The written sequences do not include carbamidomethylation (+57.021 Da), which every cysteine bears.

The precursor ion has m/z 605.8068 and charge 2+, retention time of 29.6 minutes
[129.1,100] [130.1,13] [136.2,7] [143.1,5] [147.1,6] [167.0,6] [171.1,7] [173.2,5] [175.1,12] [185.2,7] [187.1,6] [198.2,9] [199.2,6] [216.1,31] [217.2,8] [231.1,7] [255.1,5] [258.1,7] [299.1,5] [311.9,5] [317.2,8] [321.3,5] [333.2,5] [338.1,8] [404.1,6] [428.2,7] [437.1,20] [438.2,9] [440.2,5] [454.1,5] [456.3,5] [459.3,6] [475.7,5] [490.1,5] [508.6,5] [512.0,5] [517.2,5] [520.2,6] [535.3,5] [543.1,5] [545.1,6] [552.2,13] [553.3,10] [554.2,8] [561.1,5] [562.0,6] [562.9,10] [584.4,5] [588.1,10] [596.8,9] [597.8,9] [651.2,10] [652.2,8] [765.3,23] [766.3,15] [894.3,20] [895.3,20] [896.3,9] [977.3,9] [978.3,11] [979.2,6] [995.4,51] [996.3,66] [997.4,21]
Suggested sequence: SKTENVDVYR
Reliability: 0.99
Modified residues: none
Elemental formula: C51H83N15O19
Precursor mass error: +0.1 ppm
Cleavages seen: 8 of 9
Source protein: P-type sodium-transporting ATPase4 (PBANKA_0610400, A0A509AJJ3)
Taxon: Plasmodium berghei
Explained peaks:
175.1  y1
338.1  y2
437.1  y3
552.2  y4
651.2  y5
765.3  y6
894.3  y7
995.4  y8
216.1  b2
977.3  y8-H2O
978.3  y8-NH3
299.1  b3-H2O
428.2  b4-H2O
543.1  b5-NH3
596.8  precursor-H2O²⁺
979.2  y8-NH3 13C

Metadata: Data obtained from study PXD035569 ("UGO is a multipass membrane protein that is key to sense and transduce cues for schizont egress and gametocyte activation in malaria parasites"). The biological material was derived from Plasmodium berghei ANKA. Sample details: strain: ANKA; material: purified gametocytes; extract: co-immunoprecipitation, on-bead trypsin digest. Enzyme used for proteolysis: trypsin. The spectra were recorded on Orbitrap Fusion Lumos. Fragments were measured at unit resolution, so match them within 0.5 m/z.